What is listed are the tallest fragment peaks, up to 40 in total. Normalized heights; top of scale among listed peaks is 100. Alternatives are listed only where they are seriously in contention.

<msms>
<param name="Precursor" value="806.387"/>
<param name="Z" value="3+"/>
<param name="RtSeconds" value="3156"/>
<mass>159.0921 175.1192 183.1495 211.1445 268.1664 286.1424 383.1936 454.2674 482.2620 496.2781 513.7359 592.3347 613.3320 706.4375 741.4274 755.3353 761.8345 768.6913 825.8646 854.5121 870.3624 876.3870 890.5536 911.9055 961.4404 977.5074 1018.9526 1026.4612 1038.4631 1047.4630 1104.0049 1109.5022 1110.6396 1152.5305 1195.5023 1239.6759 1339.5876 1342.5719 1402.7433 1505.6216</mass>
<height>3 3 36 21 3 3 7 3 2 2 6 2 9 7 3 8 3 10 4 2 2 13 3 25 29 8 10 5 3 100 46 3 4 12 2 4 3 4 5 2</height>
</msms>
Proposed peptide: LPIGDVATQYFADRDMFC[Propionamide]AGR 0.70
Ions assigned:
175.1192 → y1
183.1495 → a2
211.1445 → b2
268.1664 → int(PIG)
286.1424 → int(IGD)
383.1936 → int(PIGD)
482.2620 → int(PIGDV)
496.2781 → b5
513.7359 → y8++
755.3353 → y6
761.8345 → y12++
768.6913 → y20+++
825.8646 → y13++
870.3624 → y7
876.3870 → y14++
911.9055 → y15++
961.4404 → y16++
1018.9526 → y17++
1026.4612 → y8
1038.4631 → y18-H2O++
1047.4630 → y18++
1104.0049 → y19++
1152.5305 → y20++
1195.5023 → y10-NH3
1342.5719 → y11-NH3
1505.6216 → y12-NH3

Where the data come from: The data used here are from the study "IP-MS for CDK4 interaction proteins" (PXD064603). Species sampled: Homo sapiens. Experimental condition: strain: HEK-293T; material: cells; genotype: Flag empty vector; treatment: anti-Flag immunoprecipitation; time: 48 h after transfection; extract: Flag M2-agarose pull-down, SDS-PAGE. Cleavage enzyme: trypsin. For these measurements the instrument was Orbitrap Fusion Lumos and fragmentation was done by HCD.